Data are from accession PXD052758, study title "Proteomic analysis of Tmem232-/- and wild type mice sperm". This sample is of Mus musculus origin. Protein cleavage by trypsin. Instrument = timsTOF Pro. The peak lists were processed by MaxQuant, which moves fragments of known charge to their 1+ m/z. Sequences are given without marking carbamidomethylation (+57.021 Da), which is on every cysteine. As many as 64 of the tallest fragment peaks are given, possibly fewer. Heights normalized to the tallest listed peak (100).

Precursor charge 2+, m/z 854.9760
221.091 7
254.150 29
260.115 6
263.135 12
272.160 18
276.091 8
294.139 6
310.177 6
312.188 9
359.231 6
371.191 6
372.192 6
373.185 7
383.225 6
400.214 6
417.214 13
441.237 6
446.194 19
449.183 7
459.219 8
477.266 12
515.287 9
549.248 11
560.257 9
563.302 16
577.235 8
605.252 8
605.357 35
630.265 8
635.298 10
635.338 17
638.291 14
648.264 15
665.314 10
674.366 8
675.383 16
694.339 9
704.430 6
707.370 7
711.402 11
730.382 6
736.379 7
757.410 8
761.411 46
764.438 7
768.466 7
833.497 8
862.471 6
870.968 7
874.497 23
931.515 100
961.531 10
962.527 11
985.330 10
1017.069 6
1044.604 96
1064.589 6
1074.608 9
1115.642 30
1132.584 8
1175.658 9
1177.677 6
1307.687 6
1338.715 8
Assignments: 254.150 is b3-H2O, 272.160 is b3, 477.266 is y4, 605.357 is y5, 635.338 is b6, 704.430 is y6, 707.370 is b13-NH3++, 961.531 is y8, 962.527 is y8 isotope, 1074.608 is y9, 1175.658 is y10, 1338.715 is y11
Possible sequences:
1) GTLVYTLQEVKPTLF (0.99)
Calculated monoisotopic mass: 1707.9447 Da
Precursor error: -4.3 ppm
Share of listed intensity explained: 20%
Neutral mass: 1707.937 Da
Stretches of unproven order: G1-L3, Q8-E9, P12-F15